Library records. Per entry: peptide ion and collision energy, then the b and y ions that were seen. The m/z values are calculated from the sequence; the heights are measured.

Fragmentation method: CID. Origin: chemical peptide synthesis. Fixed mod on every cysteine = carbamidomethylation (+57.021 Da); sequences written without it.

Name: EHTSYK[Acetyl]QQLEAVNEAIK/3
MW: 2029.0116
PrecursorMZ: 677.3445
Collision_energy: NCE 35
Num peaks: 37
228.10 1 b4++
260.20 5 y2
267.11 2 b2
331.23 3 y3
337.20 1 y6++
368.16 1 b3
372.72 4 y7++
394.68 4 b6++
437.24 2 y8++
455.19 2 b4
458.71 10 b7++
460.28 7 y4
493.78 7 y9++
522.74 32 b8++
557.81 11 y10++
574.32 38 y5
579.28 87 b9++
618.25 6 b5
621.84 14 y11++
643.80 66 b10++
706.89 14 y12++
728.86 33 b12++
744.43 67 y7
785.88 6 b13++
788.36 20 b6
831.94 2 y14++
850.40 6 b14++
873.47 100 y8
882.46 6 y15++
885.92 30 b15++
916.42 10 b7
942.46 61 b16++
950.99 2 y16++
986.55 28 y9
1044.47 11 b8
1114.61 6 y10
1157.56 4 b9

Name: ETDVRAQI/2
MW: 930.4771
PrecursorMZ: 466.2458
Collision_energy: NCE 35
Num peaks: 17
132.10 4 y1
231.10 7 b2
244.15 4 y4++
260.16 19 y2
331.20 30 y3
336.67 4 b6++
351.20 11 y6++
400.70 44 b7++
401.72 22 y7++
445.19 11 b4
487.30 100 y4
586.37 11 y5
601.29 7 b5
672.33 11 b6
701.39 22 y6
800.39 15 b7
802.44 4 y7

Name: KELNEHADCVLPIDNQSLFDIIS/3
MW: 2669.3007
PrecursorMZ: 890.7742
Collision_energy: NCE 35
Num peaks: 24
469.22 1 b8++
549.24 2 b9++
598.77 20 b10++
655.31 100 b11++
703.84 4 b12++
751.37 2 b6
760.38 12 b13++
794.43 2 y7
822.41 1 b7
874.92 2 b15++
937.44 1 b8
938.95 8 b16++
982.46 3 b17++
1036.53 2 y9
1039.00 9 b18++
1112.54 9 b19++
1151.56 3 y10
1170.05 30 b20++
1196.54 1 b10
1226.59 77 b21++
1283.14 5 b22++
1309.62 3 b11
1361.69 26 y12
1474.78 3 y13

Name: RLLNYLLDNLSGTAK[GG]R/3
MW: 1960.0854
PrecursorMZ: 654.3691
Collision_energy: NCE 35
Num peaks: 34
249.16 1 b4++
330.70 1 b5++
367.20 5 y6++
383.28 2 b3
387.24 5 b6++
417.26 8 y2
423.74 4 y7++
443.78 8 b7++
480.76 4 y8++
488.29 13 y3
497.32 6 b4
501.29 6 b8++
538.28 5 y9++
558.31 24 b9++
589.34 13 y4
594.82 4 y10++
614.86 83 b10++
646.36 37 y5
658.37 2 b11++
660.38 16 b5
686.88 2 b12++
732.89 1 y12++
733.40 100 y6
737.41 4 b13++
773.47 28 b6
846.48 9 y7
886.55 19 b7
893.99 4 b15++
960.52 4 y8
1001.58 12 b8
1075.55 5 y9
1115.62 20 b9
1188.63 1 y10
1228.70 4 b10

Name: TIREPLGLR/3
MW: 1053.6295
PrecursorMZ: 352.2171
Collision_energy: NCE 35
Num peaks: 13
215.14 11 b2
250.65 6 b4++
278.18 11 y5++
288.20 4 y2
299.17 19 b5++
342.71 19 y6++
345.22 81 y3
371.24 2 b3
420.76 100 y7++
458.31 9 y4
477.30 11 y8++
500.28 9 b4
597.34 6 b5

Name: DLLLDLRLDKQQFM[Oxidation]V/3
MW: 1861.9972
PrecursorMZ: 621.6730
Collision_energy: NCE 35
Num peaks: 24
229.12 18 b2
265.12 2 y2
342.20 20 b3
412.19 2 y3
420.25 1 b7++
455.29 6 b4
456.22 2 y7++
534.31 2 b9++
540.25 1 y4
570.31 3 b5
590.81 4 y9++
647.35 11 y10++
704.87 33 y11++
726.41 10 b12++
761.41 86 y12++
796.40 2 y6
799.95 9 b13++
817.95 100 y13++
839.50 2 b7
873.47 44 b14++
874.49 8 y14++
911.43 1 y7
1024.51 1 y8
1067.61 2 b9

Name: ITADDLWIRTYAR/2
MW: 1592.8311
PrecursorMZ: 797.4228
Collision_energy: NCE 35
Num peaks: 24
401.20 2 b4
409.22 2 y3
483.27 2 y7++
510.27 9 y4
516.23 2 b5
539.81 100 y8++
593.32 1 b10++
597.32 82 y9++
629.31 2 b6
654.84 4 y10++
666.37 9 y5
674.85 2 b11++
690.36 4 y11++
710.37 3 b12++
740.88 7 y12++
779.45 27 y6
815.39 1 b7
928.48 1 b8
965.53 2 y7
1078.62 1 y8
1084.58 5 b9
1185.63 1 b10
1348.69 2 b11
1419.73 9 b12

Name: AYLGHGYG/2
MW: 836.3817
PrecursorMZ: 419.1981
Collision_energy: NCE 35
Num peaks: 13
235.11 43 b2
296.12 1 y3
302.15 9 y6++
348.19 12 b3
381.68 22 b7++
383.68 12 y7++
405.21 4 b4
433.18 2 y4
490.20 30 y5
542.27 2 b5
603.29 100 y6
762.36 3 b7
766.35 2 y7

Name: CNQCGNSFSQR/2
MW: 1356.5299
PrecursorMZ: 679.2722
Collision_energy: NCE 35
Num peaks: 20
275.08 20 b2
303.18 14 y2
390.21 71 y3
403.14 32 b3
537.28 45 y4
542.24 16 y9++
563.17 24 b4
599.26 10 y10++
620.19 4 b5
624.31 66 y5
734.23 13 b6
738.35 21 y6
795.37 78 y7
821.27 8 b7
955.41 100 y8
968.33 9 b8
1055.37 4 b9
1083.46 47 y9
1183.43 12 b10
1197.51 1 y10

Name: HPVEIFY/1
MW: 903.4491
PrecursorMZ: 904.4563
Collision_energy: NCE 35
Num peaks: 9
329.15 9 y2
334.19 4 b3
442.23 6 y3
463.23 14 b4
571.28 2 y4
576.31 56 b5
670.34 19 y5
723.38 100 b6
767.40 49 y6

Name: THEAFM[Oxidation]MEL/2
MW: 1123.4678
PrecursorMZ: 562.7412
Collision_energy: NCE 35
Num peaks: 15
261.14 11 y2
367.15 2 b6++
368.16 1 b3
392.18 7 y3
432.67 8 b7++
439.19 4 b4
497.19 100 b8++
512.22 1 y8++
539.22 6 y4
586.26 8 b5
686.29 2 y5
733.30 18 b6
757.33 1 y6
864.34 16 b7
993.38 17 b8

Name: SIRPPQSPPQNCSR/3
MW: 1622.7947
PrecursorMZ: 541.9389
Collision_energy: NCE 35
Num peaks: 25
201.12 4 b2
262.15 1 y2
340.20 8 b6++
357.22 16 b3
381.17 3 y6++
383.71 15 b7++
422.18 1 y3
429.70 100 y7++
432.24 14 b8++
473.21 33 y8++
480.77 3 b9++
536.22 6 y4
537.24 1 y9++
601.82 2 b11++
634.30 33 y11++
664.28 3 y5
679.39 16 b6
681.83 3 b12++
712.35 41 y12++
725.35 1 b13++
761.34 20 y6
766.42 46 b7
768.89 2 y13++
858.39 14 y7
945.42 5 y8

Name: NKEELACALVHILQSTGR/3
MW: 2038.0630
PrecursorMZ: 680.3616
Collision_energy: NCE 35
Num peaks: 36
232.14 1 y2
243.15 4 b2
333.19 1 y3
372.19 5 b3
420.22 5 y4
423.19 1 b7++
456.26 14 y8++
501.23 3 b4
505.79 2 y9++
515.26 2 b9++
548.28 10 y5
562.33 3 y10++
597.85 4 y11++
614.31 4 b5
633.32 10 b11++
661.36 30 y6
689.86 3 b12++
713.39 19 y13++
746.40 6 b13++
769.93 16 y14++
774.45 20 y7
810.43 4 b14++
834.45 48 y15++
845.38 2 b7
853.95 2 b15++
898.97 100 y16++
904.47 1 b16++
911.51 26 y8
916.42 3 b8
932.98 1 b17++
963.02 7 y17++
1010.57 6 y9
1029.50 4 b9
1123.66 2 y10
1128.57 7 b10
1194.70 2 y11